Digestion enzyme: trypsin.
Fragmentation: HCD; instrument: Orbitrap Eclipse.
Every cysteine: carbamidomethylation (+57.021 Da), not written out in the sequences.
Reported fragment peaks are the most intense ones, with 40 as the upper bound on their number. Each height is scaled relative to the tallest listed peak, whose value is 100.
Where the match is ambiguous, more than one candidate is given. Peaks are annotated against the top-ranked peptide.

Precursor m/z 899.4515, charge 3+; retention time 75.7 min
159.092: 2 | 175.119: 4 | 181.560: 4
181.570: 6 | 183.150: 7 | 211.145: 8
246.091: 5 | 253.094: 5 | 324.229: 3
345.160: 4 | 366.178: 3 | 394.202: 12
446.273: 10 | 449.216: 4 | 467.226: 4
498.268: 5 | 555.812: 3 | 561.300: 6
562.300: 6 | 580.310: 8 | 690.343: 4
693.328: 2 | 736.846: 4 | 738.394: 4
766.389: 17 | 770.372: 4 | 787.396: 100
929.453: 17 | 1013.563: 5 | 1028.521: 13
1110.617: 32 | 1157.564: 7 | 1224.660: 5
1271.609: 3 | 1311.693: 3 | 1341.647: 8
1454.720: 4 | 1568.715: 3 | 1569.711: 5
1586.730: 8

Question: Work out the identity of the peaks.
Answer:
mz,ion
175.119,y1
446.273,y3
561.300,y4
690.343,y5
787.396,y6
394.202,y6++
1013.563,y8
1110.617,y9
555.812,y9++
1224.660,y10
1311.693,y11
253.094,b2
366.178,b3
467.226,b4
580.310,b5
766.389,b6
929.453,b7
1028.521,b8
1157.564,b9
1271.609,b10
693.328,b11++
736.846,b12++
1586.730,b13
770.372,y6-NH3
449.216,b4-H2O
562.300,b5-H2O
1568.715,b13-H2O
1569.711,b13-NH3
738.394,a6
183.150,internal PL-CO
211.145,internal PL
324.229,internal PLL
159.092,Imm-W

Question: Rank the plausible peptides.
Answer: HDLTLWYVENNSNPLLPEDTK[+42.0106]R
How sure: secure, 99%

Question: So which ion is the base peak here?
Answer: What appears at m/z 787.396 is y6, namely the last 6 residues (PEDTKR), charge 1+.

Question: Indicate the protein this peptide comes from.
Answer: Dolichyl-phosphate-mannose--protein mannosyltransferase 1 (PMT1, P33775), residues 504 to 525.

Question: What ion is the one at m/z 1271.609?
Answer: The annotation at m/z 1271.609 is b10, which stands for the first 10 residues (HDLTLWYVEN), charge 1+.

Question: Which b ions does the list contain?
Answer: b2, b3, b4, b5, b6, b7, b8, b9, b10, b11, b12 and b13.